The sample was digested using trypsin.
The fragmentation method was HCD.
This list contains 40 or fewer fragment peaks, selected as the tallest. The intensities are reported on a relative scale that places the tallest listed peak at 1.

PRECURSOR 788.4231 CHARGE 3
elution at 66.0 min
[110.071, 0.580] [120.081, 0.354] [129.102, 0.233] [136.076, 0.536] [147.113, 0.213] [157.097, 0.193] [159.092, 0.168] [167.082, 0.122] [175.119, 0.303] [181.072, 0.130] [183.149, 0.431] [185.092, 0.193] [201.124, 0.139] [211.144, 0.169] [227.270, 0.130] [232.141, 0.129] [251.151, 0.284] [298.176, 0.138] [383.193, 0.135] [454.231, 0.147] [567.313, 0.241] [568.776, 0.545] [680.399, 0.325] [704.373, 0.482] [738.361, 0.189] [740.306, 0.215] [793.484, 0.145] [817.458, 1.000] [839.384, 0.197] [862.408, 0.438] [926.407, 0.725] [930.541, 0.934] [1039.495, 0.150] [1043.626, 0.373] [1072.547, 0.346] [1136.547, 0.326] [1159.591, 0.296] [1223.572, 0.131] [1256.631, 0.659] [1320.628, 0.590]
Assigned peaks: b8 817.46, b9 930.54, y8 926.41, y12-CH4SO 1256.63, y12 1320.63, imm(H) 110.07, y10++ 568.78, b7 704.37, y8-CH4SO 862.41, int(LP-CO) 183.15, b10 1043.63, y10-CH4SO 1072.55, y10 1136.55, y1 175.12, b2 251.15, int(PGVEAL) 567.31, int(GV-CO) 129.10, y6 740.31, y7 839.38, int(PS) 185.09, int(GV) 157.10, int(LP) 211.14, y9 1039.50, int(PGVEA) 454.23, int(IS) 201.12, int(LPS) 298.18, int(PGVE) 383.19, y11 1223.57, int(PS-H2O) 167.08
Best candidate: IHPGVEALLLPSPISVEM[Oxidation]SAMR (confidence 70%); alternatively IHPGVEALLLPSPISVEMSAM[Oxidation]R (confidence 25%)